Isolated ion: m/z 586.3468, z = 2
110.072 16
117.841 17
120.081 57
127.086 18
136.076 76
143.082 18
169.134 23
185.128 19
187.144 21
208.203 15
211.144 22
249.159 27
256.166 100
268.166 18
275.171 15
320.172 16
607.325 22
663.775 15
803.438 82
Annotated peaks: 275.171 y2 +QK, 607.325 y5 +AFN, 803.438 y7 +PV, 143.082 b2 +AA, 256.166 b3 +L, 185.128 int AL, 211.144 int LP, 268.166 int PVA, 120.081 immonium F
Top candidate: AALLPVAFNQK - 99%
Calculated monoisotopic mass: 1170.6761 Da
Precursor mass error: +2.5 ppm
Bond coverage: 5 of 10
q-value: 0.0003

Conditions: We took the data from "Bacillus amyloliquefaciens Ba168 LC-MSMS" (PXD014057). The sample derives from Bacillus amyloliquefaciens. Sample conditions: strain: Ba168 (CGMCC 6462); material: culture supernatant proteins; medium: inorganic nitrogen medium (glucose, ammonium sulfate); time: 72 h; extract: ammonium sulfate precipitate, tryptic digest. Proteins were digested with trypsin. Instrument used: Q Exactive.